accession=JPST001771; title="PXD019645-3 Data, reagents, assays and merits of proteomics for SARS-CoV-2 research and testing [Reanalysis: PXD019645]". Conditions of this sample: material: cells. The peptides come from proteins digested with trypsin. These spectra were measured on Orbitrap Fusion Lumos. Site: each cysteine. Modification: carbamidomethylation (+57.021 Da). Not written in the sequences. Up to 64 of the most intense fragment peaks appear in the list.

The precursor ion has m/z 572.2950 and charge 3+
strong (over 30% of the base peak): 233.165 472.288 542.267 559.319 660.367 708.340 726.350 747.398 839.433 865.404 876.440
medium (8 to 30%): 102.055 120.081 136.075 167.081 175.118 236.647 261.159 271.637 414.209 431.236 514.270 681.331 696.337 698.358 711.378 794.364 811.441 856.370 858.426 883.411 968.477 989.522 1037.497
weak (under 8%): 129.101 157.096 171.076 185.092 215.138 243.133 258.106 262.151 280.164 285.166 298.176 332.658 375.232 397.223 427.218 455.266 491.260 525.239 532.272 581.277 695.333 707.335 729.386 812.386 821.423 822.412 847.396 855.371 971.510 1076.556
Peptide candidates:
1) RQEQPSIESTSPISR: confident
Modifications: none; Molecular formula: C70H119N23O27; Theoretical neutral mass: 1713.8646 Da; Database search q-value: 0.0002; Order taken from the database: R1-Q2
Peaks accounted for:
175.12 y1
262.15 y2
375.23 y3
472.29 y4
236.65 y4²⁺
559.32 y5
280.16 y5²⁺
660.37 y6
747.40 y7
876.44 y8
989.52 y9
1076.56 y10
285.17 b2
414.21 b3
542.27 b4
271.64 b4²⁺
726.35 b6
839.43 b7
968.48 b8
729.39 y7-H2O
858.43 y8-H2O
971.51 y9-H2O
525.24 b4-NH3
708.34 b6-H2O
821.42 b7-H2O
822.41 b7-NH3
1037.50 b9-H2O
514.27 a4
698.36 a6
811.44 a7
157.10 int(PS-CO)
167.08 int(PS-H2O)
185.09 int(PS)
215.14 int(IE-CO)
243.13 int(IE)
258.11 int(QE)
298.18 int(PSI)
427.22 int(PSIE)
102.06 imm. E